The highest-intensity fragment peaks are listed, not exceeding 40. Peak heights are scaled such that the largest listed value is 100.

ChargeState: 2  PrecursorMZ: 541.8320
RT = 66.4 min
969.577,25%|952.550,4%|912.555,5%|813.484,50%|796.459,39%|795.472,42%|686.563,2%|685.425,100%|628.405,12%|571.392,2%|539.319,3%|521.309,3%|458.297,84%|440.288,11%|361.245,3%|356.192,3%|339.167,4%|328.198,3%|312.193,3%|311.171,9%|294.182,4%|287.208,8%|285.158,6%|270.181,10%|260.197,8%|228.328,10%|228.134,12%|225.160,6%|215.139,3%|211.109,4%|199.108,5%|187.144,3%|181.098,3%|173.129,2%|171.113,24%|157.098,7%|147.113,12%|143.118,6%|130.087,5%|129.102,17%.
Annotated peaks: 129.102 = y1-H2O | 130.087 = y1-NH3 | 143.118 = a2 | 147.113 = y1 | 157.098 = int(GV) | 171.113 = b2 | 181.098 = int(PT-H2O) | 187.144 = int(TI-CO) | 199.108 = int(PT) | 215.139 = int(TI) | 228.134 = int(VQ) | 260.197 = y2 | 270.181 = b3 | 285.158 = int(GVQ) | 294.182 = int(IPT-H2O) | 312.193 = int(IPT) | 356.192 = int(QGGI) | 361.245 = y3 | 440.288 = y4-H2O | 458.297 = y4 | 628.405 = y6 | 685.425 = y7 | 795.472 = y8-H2O | 796.459 = y8-NH3 | 813.484 = y8 | 912.555 = y9 | 952.550 = y10-NH3 | 969.577 = y10
Leading candidate: LGVQGGIPTIK
Est. probability: 99%
Modified residues: none
Molecular formula: C49H87N13O14
Precursor mass error: -0.1 ppm
Matched intensity: 90%
Cleavages seen: 9 of 10
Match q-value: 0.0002
Protein: LysM domain/BON superfamily protein (NCTC10529_01113, A0AAX2J3G1)
Order taken from the database: G6-I7

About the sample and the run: Sample from Kingella kingae PYKK081. Digestion enzyme: trypsin. Recorded on Orbitrap Exploris 480.